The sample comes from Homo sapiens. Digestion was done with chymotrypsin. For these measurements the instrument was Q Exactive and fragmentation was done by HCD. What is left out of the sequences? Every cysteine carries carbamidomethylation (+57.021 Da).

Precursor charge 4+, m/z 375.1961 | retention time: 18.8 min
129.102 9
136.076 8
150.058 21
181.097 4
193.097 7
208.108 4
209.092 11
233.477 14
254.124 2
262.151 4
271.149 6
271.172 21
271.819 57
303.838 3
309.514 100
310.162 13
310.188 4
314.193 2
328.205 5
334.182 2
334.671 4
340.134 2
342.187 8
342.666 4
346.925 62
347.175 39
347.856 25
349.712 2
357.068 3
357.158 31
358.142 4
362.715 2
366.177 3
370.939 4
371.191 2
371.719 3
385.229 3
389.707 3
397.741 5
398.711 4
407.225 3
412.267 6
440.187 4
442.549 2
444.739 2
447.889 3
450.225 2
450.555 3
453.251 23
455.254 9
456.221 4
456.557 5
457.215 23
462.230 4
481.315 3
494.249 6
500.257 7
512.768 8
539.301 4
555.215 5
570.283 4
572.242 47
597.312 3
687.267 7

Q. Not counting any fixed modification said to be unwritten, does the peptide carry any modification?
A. No, none to report.

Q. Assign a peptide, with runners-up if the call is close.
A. RNADDDRGPRRGL (very high, 99%)

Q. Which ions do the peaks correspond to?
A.
309.51: y(8) 3+
572.24: b(5)
347.86: y(9) 3+
457.22: b(4)
271.17: y(7) 3+
455.25: y(8)-NH3 2+
342.19: b(3)
512.77: y(9)-NH3 2+
687.27: b(6)
271.15: b(2)
456.56: b(12) 3+ isotope
555.22: b(5)-NH3
397.74: y(7)-NH3 2+
328.21: y(6) 2+
370.94: precursor-NH3 4+
456.22: b(12) 3+
440.19: b(4)-NH3
570.28: y(10)-NH3 2+
447.89: y(12) 3+
254.12: b(2)-NH3
314.19: a(3)
371.19: precursor-NH3 4+ isotope

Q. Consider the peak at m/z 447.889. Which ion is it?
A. Peak m/z 447.889 -> y(12) 3+: the last 12 residues (NADDDRGPRRGL), charge 3+.